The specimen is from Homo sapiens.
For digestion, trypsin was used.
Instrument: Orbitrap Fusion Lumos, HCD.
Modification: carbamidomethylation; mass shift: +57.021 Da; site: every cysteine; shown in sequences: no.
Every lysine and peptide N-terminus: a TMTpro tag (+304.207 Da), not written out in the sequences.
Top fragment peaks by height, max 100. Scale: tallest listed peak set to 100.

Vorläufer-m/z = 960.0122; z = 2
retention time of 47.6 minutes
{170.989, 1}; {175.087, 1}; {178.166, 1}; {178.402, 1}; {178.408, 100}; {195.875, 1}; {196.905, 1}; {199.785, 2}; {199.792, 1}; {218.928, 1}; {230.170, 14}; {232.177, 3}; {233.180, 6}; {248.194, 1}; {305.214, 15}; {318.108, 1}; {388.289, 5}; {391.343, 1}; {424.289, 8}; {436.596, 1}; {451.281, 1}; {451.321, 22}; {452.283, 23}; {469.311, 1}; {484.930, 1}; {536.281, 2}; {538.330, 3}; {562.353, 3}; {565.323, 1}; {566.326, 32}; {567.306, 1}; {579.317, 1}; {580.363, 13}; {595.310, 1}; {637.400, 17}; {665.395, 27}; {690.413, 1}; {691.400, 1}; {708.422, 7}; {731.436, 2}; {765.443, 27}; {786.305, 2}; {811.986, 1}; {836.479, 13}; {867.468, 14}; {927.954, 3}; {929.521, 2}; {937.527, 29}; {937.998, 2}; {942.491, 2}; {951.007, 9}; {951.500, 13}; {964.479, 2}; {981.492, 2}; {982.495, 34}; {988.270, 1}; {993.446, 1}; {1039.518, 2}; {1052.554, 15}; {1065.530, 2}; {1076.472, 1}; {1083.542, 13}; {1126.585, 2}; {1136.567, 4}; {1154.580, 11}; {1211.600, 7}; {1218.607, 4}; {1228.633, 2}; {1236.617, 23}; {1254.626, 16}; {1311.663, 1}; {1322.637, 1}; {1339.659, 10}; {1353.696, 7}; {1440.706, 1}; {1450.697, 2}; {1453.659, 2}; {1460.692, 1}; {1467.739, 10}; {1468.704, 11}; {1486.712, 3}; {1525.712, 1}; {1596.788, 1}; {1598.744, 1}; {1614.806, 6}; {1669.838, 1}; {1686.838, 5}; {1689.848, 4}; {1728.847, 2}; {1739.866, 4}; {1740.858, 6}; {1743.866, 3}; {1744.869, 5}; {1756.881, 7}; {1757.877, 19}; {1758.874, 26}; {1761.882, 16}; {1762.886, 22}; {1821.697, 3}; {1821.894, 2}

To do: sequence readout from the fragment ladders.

The precursor, m/z 960.0122 with charge state 2+, has neutral mass 1918.010 Da.

y series (read from the C-terminus; start 19.018, water plus a proton):
y1 451.321: +432.303 = K(+304.21)
y2 580.363: +129.042 = E
y3 708.422: +128.059 = Q
y4 765.443: +57.021 = G
y5 836.479: +71.036 = A
y6 937.527: +101.048 = T
y7 1052.554: +115.027 = D
y? 1254.626: +202.072 = a gap that fits A + M, or D + S (order open)
y? 1353.696: +99.070 = V
y? 1467.739: +114.043 = N
Taking the last y ion from MH+ leaves 451.28 = F with the terminal +304.21

From a start of one proton (1.007), the b ions read from the N-terminal end:
b1 452.283: +451.276 = F with the terminal +304.21
b2 566.326: +114.043 = N
b3 665.395: +99.069 = V
b? 867.468: +202.073 = a gap that fits A + M, or D + S (order open)
b? 982.495: +115.027 = D
b? 1083.542: +101.047 = T
b? 1154.580: +71.038 = A
b? 1211.600: +57.020 = G
b? 1339.659: +128.059 = Q
b? 1468.704: +129.045 = E
Step from the last b ion to MH+ less water: 432.30 = K(+304.21)

Partial sequence: FNV[gap 202.073]DTAGQEK.

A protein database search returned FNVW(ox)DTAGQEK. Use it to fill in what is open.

Gap 202.073 -> W(ox) (202.074)
Whole peptide: calculated 1918.008 Da, measured 1918.010.

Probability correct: 90%
Assignments:
whole tag: 305.21
int W(ox)D: 318.11
a1: 424.29
y1: 451.32
b1: 452.28
a2: 538.33
y2-18: 562.35
b2: 566.33
y2: 580.36
a3: 637.40
b3: 665.40
y3-18: 690.41
y3-17: 691.40
y3: 708.42
y4: 765.44
y5: 836.48
b4: 867.47
y6: 937.53
precursor-18(2+): 951.01
precursor-17(2+): 951.50
b5-18: 964.48
b5: 982.50
y7: 1052.55
b6-18: 1065.53
b6: 1083.54
a7: 1126.59
b7-18: 1136.57
b7: 1154.58
b8: 1211.60
y8-18: 1236.62
y8: 1254.63
a9: 1311.66
b9-17: 1322.64
b9: 1339.66
y9: 1353.70
a10: 1440.71
b10-18: 1450.70
y10: 1467.74
b10: 1468.70